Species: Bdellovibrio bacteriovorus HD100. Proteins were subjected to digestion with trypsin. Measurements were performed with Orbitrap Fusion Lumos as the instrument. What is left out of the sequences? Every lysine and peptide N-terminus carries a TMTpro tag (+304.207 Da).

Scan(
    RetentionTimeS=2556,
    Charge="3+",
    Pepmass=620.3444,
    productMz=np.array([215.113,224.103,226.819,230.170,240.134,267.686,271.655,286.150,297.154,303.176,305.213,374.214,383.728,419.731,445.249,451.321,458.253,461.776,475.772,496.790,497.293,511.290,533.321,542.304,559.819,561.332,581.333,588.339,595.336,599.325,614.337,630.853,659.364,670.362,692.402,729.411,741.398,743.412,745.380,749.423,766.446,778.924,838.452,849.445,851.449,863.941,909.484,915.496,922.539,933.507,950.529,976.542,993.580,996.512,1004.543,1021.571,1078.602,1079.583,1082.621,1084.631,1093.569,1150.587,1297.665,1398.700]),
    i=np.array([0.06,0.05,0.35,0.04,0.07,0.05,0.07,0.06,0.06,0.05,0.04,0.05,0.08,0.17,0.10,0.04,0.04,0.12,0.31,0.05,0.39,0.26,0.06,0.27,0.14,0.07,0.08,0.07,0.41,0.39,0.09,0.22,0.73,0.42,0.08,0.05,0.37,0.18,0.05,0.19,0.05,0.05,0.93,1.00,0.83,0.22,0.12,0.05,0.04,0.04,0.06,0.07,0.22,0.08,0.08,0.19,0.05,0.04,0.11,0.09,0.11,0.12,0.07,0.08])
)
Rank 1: RTFGPSAPAAGPAAAGR (confidence 0.99)
PTMs: only the fixed ones | Elemental formula: C75[13C]7H132N24[15N]2O23 | Intensity explained: 64% | Protein: Translation initiation factor IF-2 (infB, Q6MMS6) | Location: 321-337 | Order not fixed by the main ion series: A15-R17
Fragment annotation: 838.452 -> y10; 659.364 -> b11^2; 670.362 -> y8; 595.336 -> b9^2; 599.325 -> y7; 741.398 -> y9; 475.772 -> b6^2; 542.304 -> y6; 511.290 -> b7^2; 630.853 -> b10^2; 993.580 -> a7; 749.423 -> b4-NH3; 1021.571 -> b7; 743.412 -> b13^2; 419.731 -> y10^2; 559.819 -> b8^2; 1150.587 -> y14; 909.484 -> y11; 1093.569 -> y13; 445.249 -> y5; 614.337 -> p-H2O^3; 383.728 -> b4^2; 1398.700 -> y16; 692.402 -> b3-NH3; 996.512 -> y12; 1004.543 -> b7-NH3; 271.655 -> y6^2; 240.134 -> internal APA; 1297.665 -> y15; 950.529 -> b6; 215.113 -> y2-NH3; 297.154 -> internal PAAG; 286.150 -> y3-NH3; 303.176 -> y3; 374.214 -> y4; 766.446 -> b4; 778.924 -> b14^2; 933.507 -> b6-NH3; 922.539 -> a6; 305.213 -> intact tag